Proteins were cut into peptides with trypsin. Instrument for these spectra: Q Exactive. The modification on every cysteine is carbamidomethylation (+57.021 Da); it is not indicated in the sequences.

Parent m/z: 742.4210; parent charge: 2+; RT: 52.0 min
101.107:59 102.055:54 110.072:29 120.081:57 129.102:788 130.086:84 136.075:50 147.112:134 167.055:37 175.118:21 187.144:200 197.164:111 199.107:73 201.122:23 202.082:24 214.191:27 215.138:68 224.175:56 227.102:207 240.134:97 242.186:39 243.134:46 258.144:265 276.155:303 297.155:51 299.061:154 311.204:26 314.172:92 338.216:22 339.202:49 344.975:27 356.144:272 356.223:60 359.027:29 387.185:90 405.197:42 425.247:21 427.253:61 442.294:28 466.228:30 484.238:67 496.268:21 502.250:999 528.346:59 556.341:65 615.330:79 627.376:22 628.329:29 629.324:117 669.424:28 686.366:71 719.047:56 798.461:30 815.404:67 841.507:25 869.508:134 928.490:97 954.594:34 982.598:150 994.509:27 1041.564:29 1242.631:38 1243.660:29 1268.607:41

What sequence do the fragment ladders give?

The precursor has m/z 742.4210 and charge 2+, which gives a neutral mass of 1482.827 Da.

y ladder as read from the C-terminus, with water plus a proton (19.018) as the base:
y1 147.112: +128.094 = K
y2 276.155: +129.043 = E
y3 405.197: +129.042 = E
y4 502.250: +97.053 = P
y5 615.330: +113.080 = L/I
y6 686.366: +71.036 = A
y7 815.404: +129.038 = E
y8 928.490: +113.086 = L/I
y9 1041.564: +113.074 = L/I
y11 1242.631: +201.067 = a mass that would fit N + S
From the last y ion up to MH+: 241.20 = an unread stretch

b ions read from the N-terminal end; the starting point is a proton (1.007):
b2 242.186: +241.179 = a mass that would fit K + L/I
b3 356.223: +114.037 = N
b5 556.341: +200.118 = a mass that would fit L/I + S, or T + V
b6 669.424: +113.083 = L/I
b7 798.461: +129.037 = E
b8 869.508: +71.047 = A
b9 982.598: +113.090 = L/I

Given the precursor mass, the b ion at 356.223 and the y ion at 1041.564 break bonds that are 87.06 apart: S

These singly charged ions give only part of the sequence: [241.179 Da]NSLLEALPEEK. Each L may be isoleucine.

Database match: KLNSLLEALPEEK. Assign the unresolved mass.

241.179 = KL (calculated 241.179)
Peptide mass: 1482.829 Da (calculated).

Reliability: 0.99
Peaks accounted for:
| m/z | ion |
|---|---|
| 101.11 | a1 |
| 102.06 | imm(E) |
| 129.10 | y1-H2O |
| 130.09 | y1-NH3 |
| 147.11 | y1 |
| 199.11 | internal PE-CO |
| 201.12 | internal SL |
| 202.08 | internal NS |
| 214.19 | a2 |
| 215.14 | internal LE-CO |
| 224.18 | b2-H2O |
| 227.10 | internal PE |
| 242.19 | b2 |
| 243.13 | internal LE |
| 258.14 | y2-H2O |
| 276.16 | y2 |
| 314.17 | internal LEA |
| 338.22 | b3-H2O |
| 339.20 | b3-NH3 |
| 356.14 | internal PEE |
| 356.22 | b3 |
| 387.19 | y3-H2O |
| 405.20 | y3 |
| 425.25 | b4-H2O |
| 427.25 | internal LLEA |
| 484.24 | y4-H2O |
| 502.25 | y4 |
| 528.35 | a5 |
| 556.34 | b5 |
| 615.33 | y5 |
| 669.42 | b6 |
| 686.37 | y6 |
| 798.46 | b7 |
| 815.40 | y7 |
| 841.51 | a8 |
| 869.51 | b8 |
| 928.49 | y8 |
| 954.59 | a9 |
| 982.60 | b9 |
| 1041.56 | y9 |
| 1242.63 | y11 |